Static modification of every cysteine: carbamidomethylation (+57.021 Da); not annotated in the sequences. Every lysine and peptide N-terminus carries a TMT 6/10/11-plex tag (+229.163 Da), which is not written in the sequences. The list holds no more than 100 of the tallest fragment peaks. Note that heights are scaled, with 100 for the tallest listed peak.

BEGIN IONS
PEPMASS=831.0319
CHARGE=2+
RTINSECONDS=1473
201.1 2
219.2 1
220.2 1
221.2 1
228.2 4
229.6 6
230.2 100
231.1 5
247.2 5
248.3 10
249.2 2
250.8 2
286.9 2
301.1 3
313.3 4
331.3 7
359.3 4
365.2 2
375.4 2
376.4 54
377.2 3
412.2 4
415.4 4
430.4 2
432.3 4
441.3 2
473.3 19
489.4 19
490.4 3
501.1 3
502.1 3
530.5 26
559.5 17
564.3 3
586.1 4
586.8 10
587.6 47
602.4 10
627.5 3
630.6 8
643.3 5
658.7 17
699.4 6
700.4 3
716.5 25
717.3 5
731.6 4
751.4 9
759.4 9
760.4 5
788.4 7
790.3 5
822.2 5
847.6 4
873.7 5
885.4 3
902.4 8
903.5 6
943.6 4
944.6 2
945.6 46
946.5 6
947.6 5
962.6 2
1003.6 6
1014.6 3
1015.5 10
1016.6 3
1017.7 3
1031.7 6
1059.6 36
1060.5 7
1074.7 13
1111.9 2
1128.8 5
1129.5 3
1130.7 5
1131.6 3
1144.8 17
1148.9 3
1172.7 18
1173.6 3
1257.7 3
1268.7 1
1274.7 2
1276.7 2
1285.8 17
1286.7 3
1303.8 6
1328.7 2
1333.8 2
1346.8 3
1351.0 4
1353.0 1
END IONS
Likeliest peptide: KATADNLIK (high)
Modifications: only the fixed ones | Chemical formula: C66[13C]12H136N15[15N]3O20 | Monoisotopic mass: 1660.0492 Da | Error: +0.0 ppm | Share of listed intensity explained: 56% | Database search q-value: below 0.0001 | Order not shown by the fragments: A4-D5
Peak identities: 376.4 = y1, 377.2 = y1 iso1, 473.3 = b5++, 489.4 = y2, 490.4 = y2 iso1, 530.5 = b6++, 559.5 = a1, 586.8 = b7++, 587.6 = b1, 602.4 = y3, 658.7 = b2, 716.5 = y4, 717.3 = y4 iso1, 731.6 = a3, 759.4 = b3, 760.4 = b3 iso1, 945.6 = b5, 946.5 = b5 iso1, 1003.6 = y7, 1059.6 = b6, 1060.5 = b6 iso1, 1074.7 = y8, 1144.8 = a7, 1172.7 = b7, 1173.6 = b7 iso1, 1285.8 = b8, 1286.7 = b8 iso1

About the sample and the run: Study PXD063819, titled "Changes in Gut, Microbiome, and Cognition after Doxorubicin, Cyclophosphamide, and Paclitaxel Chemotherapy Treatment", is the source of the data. Sampled organism(s): Mus musculus. Enzyme used for proteolysis: trypsin. MS/MS acquired on Orbitrap Eclipse. Low-resolution MS/MS; allow 0.5 m/z on fragment masses.